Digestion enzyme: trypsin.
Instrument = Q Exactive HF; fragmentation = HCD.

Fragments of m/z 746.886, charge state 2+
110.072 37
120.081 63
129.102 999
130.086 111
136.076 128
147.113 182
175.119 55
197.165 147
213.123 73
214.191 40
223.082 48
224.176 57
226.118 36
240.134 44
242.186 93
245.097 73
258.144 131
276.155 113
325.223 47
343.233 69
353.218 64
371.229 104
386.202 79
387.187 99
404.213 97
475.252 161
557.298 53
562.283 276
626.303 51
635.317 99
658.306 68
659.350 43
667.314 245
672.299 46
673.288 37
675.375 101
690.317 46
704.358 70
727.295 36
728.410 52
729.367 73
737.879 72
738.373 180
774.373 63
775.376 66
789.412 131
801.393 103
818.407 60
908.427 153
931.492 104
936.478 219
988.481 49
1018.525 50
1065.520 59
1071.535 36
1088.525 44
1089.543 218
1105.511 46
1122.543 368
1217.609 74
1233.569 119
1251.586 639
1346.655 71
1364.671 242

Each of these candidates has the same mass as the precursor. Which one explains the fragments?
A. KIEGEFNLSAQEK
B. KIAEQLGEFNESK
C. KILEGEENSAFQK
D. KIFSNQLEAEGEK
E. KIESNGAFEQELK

Final answer: A, KIEGEFNLSAQEK. Matching the b and y ions to the spectrum gives 23 for A, 6 for B, 7 for C, 9 for D and 9 for E.

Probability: 99%
Peaks accounted for: 129.102 (y1-H2O+); 1251.586 (y11+); 1122.543 (y10+); 562.283 (y5+); 1364.671 (y12+); 936.478 (y8+); 1089.543 (b10+); 147.113 (y1+); 738.373 (precursor-NH3++); 475.252 (y4+); 258.144 (y2-H2O+); 789.412 (y7+); 1233.569 (y11-H2O+); 276.155 (y2+); 130.086 (y1-NH3+); 931.492 (b8+); 371.229 (b3+); 801.393 (b7-NH3+); 675.375 (y6+); 387.187 (y3-NH3+); 404.213 (y3+); 242.186 (b2+); 386.202 (y3-H2O+); 1217.609 (b11+); 737.879 (precursor-H2O++); 1346.655 (b12+); 704.358 (b6+); 343.233 (a3+); 353.218 (b3-H2O+); 120.081 (imm. F); 818.407 (b7+); 1065.520 (y9+); 224.176 (b2-H2O+); 557.298 (b5+); 626.303 (y11++); 1018.525 (b9+); 1105.511 (y10-NH3+); 214.191 (a2+); 1071.535 (b10-H2O+)